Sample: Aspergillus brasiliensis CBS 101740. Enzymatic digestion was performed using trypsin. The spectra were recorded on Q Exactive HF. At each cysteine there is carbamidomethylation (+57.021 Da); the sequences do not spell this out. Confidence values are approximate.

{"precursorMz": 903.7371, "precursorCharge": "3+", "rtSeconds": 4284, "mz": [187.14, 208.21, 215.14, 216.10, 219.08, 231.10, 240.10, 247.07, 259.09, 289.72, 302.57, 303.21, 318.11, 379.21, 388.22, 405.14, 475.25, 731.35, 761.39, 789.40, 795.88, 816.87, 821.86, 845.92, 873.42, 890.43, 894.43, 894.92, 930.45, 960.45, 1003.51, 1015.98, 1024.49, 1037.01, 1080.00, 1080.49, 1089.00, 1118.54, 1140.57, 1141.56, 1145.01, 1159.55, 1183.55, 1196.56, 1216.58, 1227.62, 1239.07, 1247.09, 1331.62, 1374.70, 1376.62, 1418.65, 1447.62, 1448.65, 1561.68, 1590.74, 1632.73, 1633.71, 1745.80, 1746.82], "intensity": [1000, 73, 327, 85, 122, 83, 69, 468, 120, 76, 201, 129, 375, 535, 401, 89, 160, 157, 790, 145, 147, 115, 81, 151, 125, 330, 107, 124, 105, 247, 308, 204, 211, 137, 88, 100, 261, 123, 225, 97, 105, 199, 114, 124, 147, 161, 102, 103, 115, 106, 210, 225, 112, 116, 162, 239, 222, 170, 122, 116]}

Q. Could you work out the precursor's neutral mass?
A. Taking the proton mass 1.00728 off the m/z and then multiplying by 3 gives 2708.189 Da.

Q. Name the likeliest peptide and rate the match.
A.
* MDASQEQTEVESFSHLEPVADGFR 90%

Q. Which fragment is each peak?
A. 761.39 (y(7)), 379.21 (y(3)), 247.07 (b(2)), 318.11 (b(3)), 890.43 (y(8)), 1003.51 (y(9)), 1089.00 (y(19)(2+)), 960.45 (y(17)(2+)), 1590.74 (y(14)), 1140.57 (y(10)), 1024.49 (y(18)(2+)), 1015.98 (y(18)-NH3(2+)), 1227.62 (y(11)), 731.35 (y(13)(2+)), 795.88 (y(14)(2+)), 873.42 (y(8)-NH3), 1196.56 (y(21)(2+)), 219.08 (a(2)), 1374.70 (y(12)), 1080.49 (y(19)-NH3(2+)), 405.14 (b(4)), 1080.00 (y(19)-H2O(2+)), 216.10 (SQ internal), 231.10 (TE internal)

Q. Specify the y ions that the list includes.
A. y3, y7, y8, y9, y10, y11, y12, y13, y14, y17, y18, y19 and y21.

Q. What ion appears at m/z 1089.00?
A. The ion at m/z 1089.00 is y(19)(2+), corresponding to the last 19 residues (EQTEVESFSHLEPVADGFR), charge 2+.